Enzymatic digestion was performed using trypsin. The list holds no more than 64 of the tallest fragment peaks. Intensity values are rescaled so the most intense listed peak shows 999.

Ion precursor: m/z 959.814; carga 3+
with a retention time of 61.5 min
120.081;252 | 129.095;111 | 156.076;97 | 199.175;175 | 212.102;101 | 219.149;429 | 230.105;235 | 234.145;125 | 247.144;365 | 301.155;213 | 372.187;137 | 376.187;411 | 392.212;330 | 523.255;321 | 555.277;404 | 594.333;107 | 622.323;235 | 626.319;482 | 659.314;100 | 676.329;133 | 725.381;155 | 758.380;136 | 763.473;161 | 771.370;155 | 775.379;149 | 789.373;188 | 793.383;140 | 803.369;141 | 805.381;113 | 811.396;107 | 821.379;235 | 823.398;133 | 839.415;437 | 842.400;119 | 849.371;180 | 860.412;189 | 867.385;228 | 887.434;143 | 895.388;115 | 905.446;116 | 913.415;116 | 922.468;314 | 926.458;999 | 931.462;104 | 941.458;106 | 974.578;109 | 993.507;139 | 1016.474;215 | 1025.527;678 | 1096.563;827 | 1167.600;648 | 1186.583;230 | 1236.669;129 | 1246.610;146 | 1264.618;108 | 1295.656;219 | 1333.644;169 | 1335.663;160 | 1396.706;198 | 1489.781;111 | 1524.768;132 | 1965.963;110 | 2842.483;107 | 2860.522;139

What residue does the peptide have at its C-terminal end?
Residue: lysine (K).

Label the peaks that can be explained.
234.145	y(2)
392.212	y(4)
555.277	y(5)
626.319	y(6)
725.381	y(7)
926.458	y(9)
1025.527	y(10)
1096.563	y(11)
1167.600	y(12)
1295.656	y(13)
1396.706	y(14)
1524.768	y(16)
247.144	b(2)
376.187	b(3)
523.255	b(4)
622.323	b(5)
823.398	b(7)
922.468	b(8)
993.507	b(9)
805.381	b(7)-H2O
905.446	b(8)-NH3
1264.618	b(12)-H2O
1335.663	b(13)-H2O
219.149	a(2)
594.333	a(5)
372.187	int(SNVA)
120.081	imm F

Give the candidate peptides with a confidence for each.
  FVEFVSNVASTTAGATQAAVSNVAYGTSK (99%)